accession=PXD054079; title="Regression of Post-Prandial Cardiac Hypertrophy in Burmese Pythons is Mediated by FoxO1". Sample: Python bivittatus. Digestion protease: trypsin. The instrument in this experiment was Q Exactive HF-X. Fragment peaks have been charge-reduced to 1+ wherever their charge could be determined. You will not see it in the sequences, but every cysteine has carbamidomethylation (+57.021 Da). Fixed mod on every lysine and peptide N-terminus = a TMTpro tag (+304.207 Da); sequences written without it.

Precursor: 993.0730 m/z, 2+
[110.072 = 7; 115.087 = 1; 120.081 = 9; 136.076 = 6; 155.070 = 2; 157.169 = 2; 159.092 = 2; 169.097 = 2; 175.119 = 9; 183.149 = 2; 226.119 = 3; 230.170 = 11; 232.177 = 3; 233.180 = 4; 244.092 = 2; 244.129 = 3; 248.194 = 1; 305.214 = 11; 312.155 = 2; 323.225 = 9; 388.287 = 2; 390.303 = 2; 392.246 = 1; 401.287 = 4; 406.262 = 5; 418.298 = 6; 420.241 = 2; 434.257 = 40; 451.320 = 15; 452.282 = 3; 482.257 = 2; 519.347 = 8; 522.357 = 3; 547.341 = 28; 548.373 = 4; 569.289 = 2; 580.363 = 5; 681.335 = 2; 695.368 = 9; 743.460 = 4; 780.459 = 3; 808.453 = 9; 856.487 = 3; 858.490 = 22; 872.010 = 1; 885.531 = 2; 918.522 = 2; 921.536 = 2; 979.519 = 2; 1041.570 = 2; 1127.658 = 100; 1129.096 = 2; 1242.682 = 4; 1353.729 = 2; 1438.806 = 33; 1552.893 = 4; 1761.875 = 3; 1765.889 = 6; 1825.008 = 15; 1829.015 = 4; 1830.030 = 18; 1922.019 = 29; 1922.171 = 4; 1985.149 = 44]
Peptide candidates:
1. EIPVDPIGIFVTRPQ 0.55
2. something unlisted 0.45
Annotation: 244.129 [y2 +PQ]; 1127.658 [y10]; 1242.682 [y11 +D]; 1438.806 [y13 +PV]; 434.257 [b1 +E]; 547.341 [b2 +I]; 743.460 [b4 +PV]; 858.490 [b5 +D]; 226.119 [y2-H2O]; 406.262 [a1]; 519.347 [a2]; 1985.149 [precursor]; 312.155 [internal PVD]; 120.081 [imm(F)]; 305.214 [whole tag]